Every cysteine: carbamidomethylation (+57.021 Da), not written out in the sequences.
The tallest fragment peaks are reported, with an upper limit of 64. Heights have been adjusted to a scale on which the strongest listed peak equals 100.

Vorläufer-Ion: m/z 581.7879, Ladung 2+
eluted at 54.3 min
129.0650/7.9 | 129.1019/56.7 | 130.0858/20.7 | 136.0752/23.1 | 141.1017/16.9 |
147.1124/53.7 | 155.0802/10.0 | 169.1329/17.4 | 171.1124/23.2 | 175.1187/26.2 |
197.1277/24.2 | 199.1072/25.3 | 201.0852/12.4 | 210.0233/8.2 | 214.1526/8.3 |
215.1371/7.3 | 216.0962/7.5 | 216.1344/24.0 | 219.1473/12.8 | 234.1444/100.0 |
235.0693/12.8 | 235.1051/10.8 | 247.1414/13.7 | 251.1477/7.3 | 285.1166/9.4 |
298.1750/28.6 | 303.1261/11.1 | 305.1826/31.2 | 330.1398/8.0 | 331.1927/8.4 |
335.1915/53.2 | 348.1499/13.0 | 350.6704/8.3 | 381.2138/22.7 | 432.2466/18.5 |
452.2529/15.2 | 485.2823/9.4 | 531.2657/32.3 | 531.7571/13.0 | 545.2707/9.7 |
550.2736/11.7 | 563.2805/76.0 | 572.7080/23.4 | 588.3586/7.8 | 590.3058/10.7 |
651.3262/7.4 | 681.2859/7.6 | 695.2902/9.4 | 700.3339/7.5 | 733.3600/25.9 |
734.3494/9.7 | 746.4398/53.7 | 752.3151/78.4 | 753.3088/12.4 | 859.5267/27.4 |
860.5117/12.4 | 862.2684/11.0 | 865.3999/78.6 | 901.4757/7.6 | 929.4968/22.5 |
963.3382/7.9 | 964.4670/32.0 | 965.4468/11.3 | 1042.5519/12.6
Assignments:
a2	171.1124
y1	175.1187
b2	199.1072
b3	298.1750
y5++	348.1499
y9++	531.2657
y5	695.2902
y6	752.3151
y7	865.3999
y8	964.4670
Leading candidate: TPVLGCCISR [confident]
Formula: C47H83N15O15S2
Monoisotopic mass: 1161.5634 Da
Error: -1.9 ppm
Matched intensity: 25%
Protein: DNA polymerase subunit gamma-1 (Polg, A0A9J7FQS9)
Protein's organism: Cricetulus griseus
Order not shown by the fragments: C6-S9

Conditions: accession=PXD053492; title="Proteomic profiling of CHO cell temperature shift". The biological source of the sample is Cricetulus griseus. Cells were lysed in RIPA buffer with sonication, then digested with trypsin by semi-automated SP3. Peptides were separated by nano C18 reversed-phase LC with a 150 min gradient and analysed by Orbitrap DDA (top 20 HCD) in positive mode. Sample details: strain: CHO-K1 (monoclonal antibody producing); material: cells; medium: SFM-II; treatment: temperature shift to 31 °C. The proteins were cleaved with trypsin. Tandem mass spectra were obtained on Orbitrap Eclipse by means of HCD fragmentation.